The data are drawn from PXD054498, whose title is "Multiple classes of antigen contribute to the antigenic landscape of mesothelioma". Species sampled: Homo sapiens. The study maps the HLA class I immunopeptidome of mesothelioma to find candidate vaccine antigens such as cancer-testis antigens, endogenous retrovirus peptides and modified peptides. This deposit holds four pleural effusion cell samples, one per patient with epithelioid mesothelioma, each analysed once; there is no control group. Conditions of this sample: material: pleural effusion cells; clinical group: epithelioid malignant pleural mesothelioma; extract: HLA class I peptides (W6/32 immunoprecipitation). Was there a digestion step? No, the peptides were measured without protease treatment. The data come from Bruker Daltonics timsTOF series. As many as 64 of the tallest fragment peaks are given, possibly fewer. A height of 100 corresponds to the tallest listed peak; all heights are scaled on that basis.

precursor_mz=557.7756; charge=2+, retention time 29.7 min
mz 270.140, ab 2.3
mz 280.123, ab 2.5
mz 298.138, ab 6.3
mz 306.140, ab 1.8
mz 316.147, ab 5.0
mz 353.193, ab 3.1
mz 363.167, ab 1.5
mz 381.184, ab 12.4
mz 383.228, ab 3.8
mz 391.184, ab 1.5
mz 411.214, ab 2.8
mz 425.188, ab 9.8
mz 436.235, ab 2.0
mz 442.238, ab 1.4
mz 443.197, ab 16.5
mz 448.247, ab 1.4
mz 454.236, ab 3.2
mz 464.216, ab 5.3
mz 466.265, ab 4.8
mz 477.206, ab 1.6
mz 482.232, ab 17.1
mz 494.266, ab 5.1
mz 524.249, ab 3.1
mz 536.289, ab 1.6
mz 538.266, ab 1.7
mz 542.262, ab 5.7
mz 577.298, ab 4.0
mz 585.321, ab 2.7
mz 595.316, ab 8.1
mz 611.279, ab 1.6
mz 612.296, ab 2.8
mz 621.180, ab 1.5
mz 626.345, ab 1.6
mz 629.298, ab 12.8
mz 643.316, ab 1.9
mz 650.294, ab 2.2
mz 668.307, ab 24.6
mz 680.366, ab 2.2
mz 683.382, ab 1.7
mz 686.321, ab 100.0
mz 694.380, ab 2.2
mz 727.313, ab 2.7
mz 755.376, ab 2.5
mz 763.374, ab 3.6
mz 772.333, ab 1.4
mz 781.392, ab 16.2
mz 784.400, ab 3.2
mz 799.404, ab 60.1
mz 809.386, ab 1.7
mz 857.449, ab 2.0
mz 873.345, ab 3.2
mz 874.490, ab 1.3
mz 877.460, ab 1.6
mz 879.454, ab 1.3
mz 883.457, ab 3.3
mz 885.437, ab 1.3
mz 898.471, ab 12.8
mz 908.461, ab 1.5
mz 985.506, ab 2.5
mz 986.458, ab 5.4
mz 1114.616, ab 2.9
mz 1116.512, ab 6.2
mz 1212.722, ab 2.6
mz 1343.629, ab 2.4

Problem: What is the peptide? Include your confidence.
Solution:
- ESVIGSVHTW (99%)

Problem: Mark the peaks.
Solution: b3-18 298.138, y2 306.140, b3 316.147, GSVH internal 381.184, b4-18 411.214, y3-18 425.188, y3 443.197, y4-18 524.249, y4 542.262, y5-18 611.279, y5 629.298, y6-18 668.307, y6 686.321, y7-18 781.392, y7 799.404, b8 809.386, y8 898.471, y9 985.506

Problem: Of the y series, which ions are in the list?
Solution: y2, y3, y4, y5, y6, y7, y8 and y9.

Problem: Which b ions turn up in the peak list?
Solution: b3 and b8.